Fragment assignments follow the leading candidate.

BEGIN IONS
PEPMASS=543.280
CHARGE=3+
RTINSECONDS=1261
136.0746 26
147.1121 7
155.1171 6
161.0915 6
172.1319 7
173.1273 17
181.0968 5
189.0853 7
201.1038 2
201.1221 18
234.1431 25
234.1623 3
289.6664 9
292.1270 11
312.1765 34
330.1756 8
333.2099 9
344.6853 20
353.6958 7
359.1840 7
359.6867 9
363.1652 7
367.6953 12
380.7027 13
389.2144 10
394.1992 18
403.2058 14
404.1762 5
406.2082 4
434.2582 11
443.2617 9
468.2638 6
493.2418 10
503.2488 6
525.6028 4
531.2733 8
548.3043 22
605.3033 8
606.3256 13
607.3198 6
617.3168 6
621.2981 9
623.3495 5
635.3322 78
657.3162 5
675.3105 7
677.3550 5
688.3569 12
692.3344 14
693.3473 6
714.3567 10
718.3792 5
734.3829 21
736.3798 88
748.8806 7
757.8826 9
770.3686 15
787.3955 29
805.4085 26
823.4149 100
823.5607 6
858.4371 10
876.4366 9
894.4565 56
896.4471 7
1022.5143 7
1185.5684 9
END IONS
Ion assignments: immonium Y = 136.0746 | y1 = 147.1121 | internal ST-CO = 161.0915 | a2 = 173.1273 | internal ST = 189.0853 | b2 = 201.1221 | y2 = 234.1431 | internal YQ = 292.1270 | internal SK(+114.04) = 330.1756 | y3 = 333.2099 | b5-NH3++ = 359.1840 | y7-H2O++ = 359.6867 | internal YQA = 363.1652 | b5++ = 367.6953 | b6++ = 403.2058 | internal TSNT = 404.1762 | internal K(+114.04)Y = 406.2082 | y4 = 434.2582 | b3 = 443.2617 | internal SK(+114.04)Y = 493.2418 | y10-NH3++ = 503.2488 | y5-NH3 = 531.2733 | y5 = 548.3043 | internal K(+114.04)YQA = 605.3033 | b4 = 606.3256 | y6-H2O = 617.3168 | internal SK(+114.04)YQ = 621.2981 | y6 = 635.3322 | y12++ = 714.3567 | y7-H2O = 718.3792 | b5 = 734.3829 | y7 = 736.3798 | y13-H2O++ = 748.8806 | y13++ = 757.8826 | b6-H2O = 787.3955 | b6 = 805.4085 | y8 = 823.4149 | y9-H2O = 876.4366 | y9 = 894.4565 | y10 = 1022.5143 | y11 = 1185.5684
ID: LSK(+114.04)YQASTSNTVSK
Assignment confidence: high
Theoretical neutral mass: 1626.8213 Da
Matched intensity: 76%
Bonds covered: 13 of 13
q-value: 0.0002
From protein: Caveolae-associated protein 2 (Cavin2, Q63918)
Location: 100-113
Neutral mass: 1626.818 Da
Residues whose order the peaks leave open: none

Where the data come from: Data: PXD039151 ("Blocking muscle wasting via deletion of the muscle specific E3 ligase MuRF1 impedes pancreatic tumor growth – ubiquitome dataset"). Taxonomy: Mus musculus. Sample details: material: tibialis anterior muscle (pooled); extract: diGly (K-ε-GG) ubiquitin remnant peptide enrichment. Digestion of the proteins employed trypsin. Run on Orbitrap Fusion Lumos, fragmented with HCD.